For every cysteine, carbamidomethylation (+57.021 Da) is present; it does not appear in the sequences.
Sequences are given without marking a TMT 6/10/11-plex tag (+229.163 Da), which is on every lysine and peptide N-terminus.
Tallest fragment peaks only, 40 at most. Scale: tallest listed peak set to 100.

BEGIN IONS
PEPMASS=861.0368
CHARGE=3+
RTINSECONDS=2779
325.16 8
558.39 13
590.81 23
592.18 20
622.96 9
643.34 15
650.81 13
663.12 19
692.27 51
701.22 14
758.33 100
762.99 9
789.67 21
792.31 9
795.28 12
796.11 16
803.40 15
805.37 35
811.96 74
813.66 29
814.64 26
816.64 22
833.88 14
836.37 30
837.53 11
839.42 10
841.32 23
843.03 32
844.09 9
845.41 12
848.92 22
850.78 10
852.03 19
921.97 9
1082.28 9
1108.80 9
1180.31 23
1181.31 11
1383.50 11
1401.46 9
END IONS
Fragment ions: 592.18: y4, 1180.31: y9, 590.81: y9^2+, 558.39: b7^2+, 650.81: b10^2+, 1401.46: b11, 758.33: y6-H3PO4, 841.32: b5-NH3, 692.27: b11-H2O^2+, 701.22: b11^2+ or b12-H3PO4^2+, 805.37: b13-H2O^2+ or b13-NH3^2+, 813.66: y15-H3PO4^2+ or b13^2+, 1181.31: y9 isotope
Best candidate: NHLS(+79.97)PQEGGATPQVPS(+79.97)PCCR - 0.90
Calculated mass: 2580.0855 Da | Bond coverage: 4 of 19 | Source protein: Sentrin-specific protease 3 (Senp3, Q9EP97) | Location: 160-179 | Taxon: Mus musculus | Observed mass: 2580.089 Da

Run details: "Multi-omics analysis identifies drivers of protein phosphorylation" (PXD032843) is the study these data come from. The analysed material came from Mus musculus. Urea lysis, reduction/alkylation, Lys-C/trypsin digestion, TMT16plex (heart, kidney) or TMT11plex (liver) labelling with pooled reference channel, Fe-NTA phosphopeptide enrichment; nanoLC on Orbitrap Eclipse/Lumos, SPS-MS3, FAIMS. The sample: strain: Collaborative Cross strains (mixed in multiplex); material: liver; treatment: fasted 6 hours; extract: Fe-NTA phosphopeptide enrichment; multiplexed samples: male and female mice of 58 Collaborative Cross strains plus pooled reference. Digestion protease: trypsin. For these spectra the fragmentation method was CID. Fragment tolerance: 0.5 m/z.